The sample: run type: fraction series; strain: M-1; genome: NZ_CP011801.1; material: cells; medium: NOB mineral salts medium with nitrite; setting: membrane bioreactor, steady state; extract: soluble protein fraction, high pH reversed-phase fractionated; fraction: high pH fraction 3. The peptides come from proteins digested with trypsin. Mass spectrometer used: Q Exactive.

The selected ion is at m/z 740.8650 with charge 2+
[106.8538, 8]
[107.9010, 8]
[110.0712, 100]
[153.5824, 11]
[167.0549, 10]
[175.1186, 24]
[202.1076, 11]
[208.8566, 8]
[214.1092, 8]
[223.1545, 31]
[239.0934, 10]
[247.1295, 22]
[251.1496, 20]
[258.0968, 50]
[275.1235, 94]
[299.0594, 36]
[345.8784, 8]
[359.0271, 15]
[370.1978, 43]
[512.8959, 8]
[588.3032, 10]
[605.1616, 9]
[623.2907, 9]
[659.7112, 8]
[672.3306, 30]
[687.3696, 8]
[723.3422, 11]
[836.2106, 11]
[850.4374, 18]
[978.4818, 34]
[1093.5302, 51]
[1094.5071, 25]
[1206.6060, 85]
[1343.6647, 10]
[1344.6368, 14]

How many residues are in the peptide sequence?
12 residues long.

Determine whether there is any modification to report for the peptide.
None to report.

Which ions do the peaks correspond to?
* 175.1186 = y1
* 588.3032 = y5
* 687.3696 = y6
* 850.4374 = y7
* 978.4818 = y8
* 1093.5302 = y9
* 1206.6060 = y10
* 1343.6647 = y11
* 672.3306 = y11²⁺
* 275.1235 = b2
* 370.1978 = b3-H2O
* 247.1295 = a2
* 223.1545 = internal HL-CO
* 251.1496 = internal HL
* 110.0712 = imm. H

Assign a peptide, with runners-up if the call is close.
HHLDQYVVGQER
Probability: 99%

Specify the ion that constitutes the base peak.
m/z 110.0712 is assigned as imm. H, that is, the immonium ion of histidine.

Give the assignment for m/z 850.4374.
At m/z 850.4374 the ion is y7, which denotes the last 7 residues (YVVGQER), charge 1+.